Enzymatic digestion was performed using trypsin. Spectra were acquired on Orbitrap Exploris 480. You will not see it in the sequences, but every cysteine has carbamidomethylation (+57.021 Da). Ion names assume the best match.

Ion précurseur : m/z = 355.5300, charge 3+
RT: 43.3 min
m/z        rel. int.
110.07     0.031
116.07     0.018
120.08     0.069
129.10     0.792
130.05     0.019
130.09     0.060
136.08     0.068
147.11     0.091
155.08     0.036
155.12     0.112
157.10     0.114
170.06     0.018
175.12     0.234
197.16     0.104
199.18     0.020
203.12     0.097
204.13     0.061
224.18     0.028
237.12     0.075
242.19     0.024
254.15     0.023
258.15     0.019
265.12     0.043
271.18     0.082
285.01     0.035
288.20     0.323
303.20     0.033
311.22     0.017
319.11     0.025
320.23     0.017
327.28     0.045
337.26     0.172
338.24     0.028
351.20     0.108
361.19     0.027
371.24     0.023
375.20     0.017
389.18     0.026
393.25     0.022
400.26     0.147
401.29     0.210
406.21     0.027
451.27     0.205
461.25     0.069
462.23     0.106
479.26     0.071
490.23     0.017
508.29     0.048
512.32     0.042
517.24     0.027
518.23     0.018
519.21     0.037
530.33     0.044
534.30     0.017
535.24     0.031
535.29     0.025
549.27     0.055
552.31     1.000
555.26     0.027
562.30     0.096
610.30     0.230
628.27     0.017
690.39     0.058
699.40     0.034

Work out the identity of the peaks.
[(136.08, "immonium Y"), (175.12, "y1"), (271.18, "y2-NH3"), (288.20, "y2"), (389.18, "b3-NH3"), (401.29, "y3"), (406.21, "b3"), (512.32, "y4-H2O"), (517.24, "b4-H2O"), (518.23, "b4-NH3"), (530.33, "y4")]

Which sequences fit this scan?
KYNEELLR
Match probability: 99%
Alternative assignments: none in contention